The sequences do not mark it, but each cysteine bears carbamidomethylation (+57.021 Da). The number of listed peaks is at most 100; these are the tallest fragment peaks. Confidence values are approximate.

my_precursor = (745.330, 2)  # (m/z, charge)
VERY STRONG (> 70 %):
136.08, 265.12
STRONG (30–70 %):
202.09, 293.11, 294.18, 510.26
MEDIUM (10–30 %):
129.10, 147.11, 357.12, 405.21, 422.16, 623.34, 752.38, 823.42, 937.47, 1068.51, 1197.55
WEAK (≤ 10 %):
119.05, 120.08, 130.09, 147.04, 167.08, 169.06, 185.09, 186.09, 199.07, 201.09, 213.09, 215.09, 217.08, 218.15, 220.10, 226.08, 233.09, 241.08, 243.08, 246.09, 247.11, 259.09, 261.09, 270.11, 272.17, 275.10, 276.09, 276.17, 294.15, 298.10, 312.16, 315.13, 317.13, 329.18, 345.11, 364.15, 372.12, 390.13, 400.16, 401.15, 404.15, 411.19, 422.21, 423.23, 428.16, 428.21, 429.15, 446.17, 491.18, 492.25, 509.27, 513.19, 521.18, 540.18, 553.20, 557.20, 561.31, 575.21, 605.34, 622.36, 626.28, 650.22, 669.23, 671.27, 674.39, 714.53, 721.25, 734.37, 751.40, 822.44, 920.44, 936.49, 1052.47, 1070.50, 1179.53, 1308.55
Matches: {"YEEMNAEISQ[Deamidated]FK": "99%"}
Mods: deamidation on Q10 | Explained intensity: 80% | Backbone bonds with an ion: 10 of 11 | Taxon: Homo sapiens | Observed mass: 1488.645 Da | Order not shown by the fragments: Y1-E2
Peak identities:
imm. F 120.08
y1-H2O 129.10
y1-NH3 130.09
imm. Y 136.08
y1 147.11
internal NA 186.09
internal SQ[Deamidated]-H2O 199.07
internal AE 201.09
internal SQ[Deamidated] 217.08
internal EM-CO 233.09
internal EE-H2O 241.08
internal EM-H2O 243.08
internal MN 246.09
internal EE 259.09
internal EM 261.09
a2 265.12
b2-H2O 275.10
y2-H2O 276.17
b2 293.11
y2 294.18
internal NAE 315.13
internal MNA 317.13
internal SQ[Deamidated]F 364.15
internal EEM-H2O 372.12
internal EEM 390.13
b3-H2O 404.15
y3-H2O 405.21
b3 422.16
y3 423.23
internal NAEI 428.21
internal EMNA 446.17
y4-H2O 492.25
y4 510.26
b4 553.20
y5 623.34
b5-NH3 650.22
b6-NH3 721.25
y6-H2O 734.37
y6 752.38
y7 823.42
y8-NH3 920.44
y8 937.47
y9 1068.51
y10-H2O 1179.53
y10 1197.55

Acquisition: The sample originates from Homo sapiens. Peptides were generated by digestion with trypsin. Fragmented by HCD.